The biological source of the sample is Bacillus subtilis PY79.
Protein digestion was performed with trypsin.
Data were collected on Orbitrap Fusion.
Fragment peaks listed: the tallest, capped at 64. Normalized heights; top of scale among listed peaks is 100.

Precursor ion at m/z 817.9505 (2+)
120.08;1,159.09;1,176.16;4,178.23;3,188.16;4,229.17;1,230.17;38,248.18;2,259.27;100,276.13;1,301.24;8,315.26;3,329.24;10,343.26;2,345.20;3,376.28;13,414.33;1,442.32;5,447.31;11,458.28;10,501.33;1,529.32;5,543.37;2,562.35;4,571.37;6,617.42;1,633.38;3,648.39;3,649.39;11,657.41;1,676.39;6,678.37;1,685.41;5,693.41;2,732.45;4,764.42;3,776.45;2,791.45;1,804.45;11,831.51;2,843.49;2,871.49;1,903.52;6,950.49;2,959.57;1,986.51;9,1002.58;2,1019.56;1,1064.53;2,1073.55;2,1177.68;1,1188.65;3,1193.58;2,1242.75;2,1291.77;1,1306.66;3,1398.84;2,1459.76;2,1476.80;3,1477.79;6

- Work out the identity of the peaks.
  y1 +K[TMT6plex] 376.28 | y2 +W 562.35 | y3 +S 649.39 | y4 +D 764.42 | y5 +W 950.49 | y6 +N 1064.53 | y7 +E 1193.58 | y8 +L 1306.66 | b1 +[TMT6plex]-V 329.24 | b2 +L 442.32 | b3 +E 571.37 | b4 +N 685.41 | b5 +W 871.49 | b6 +D 986.51 | b7 +S 1073.55 | a1 301.24 | a2 414.33 | a3 543.37 | a4 657.41 | a5 843.49 | W immonium 159.09 | intact tag 230.17

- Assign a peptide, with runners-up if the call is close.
  [TMT6plex]-VLENWDSWK[TMT6plex]
Match confidence: 99%
Other possibilities: none in contention

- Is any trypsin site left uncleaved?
  The peptide contains none.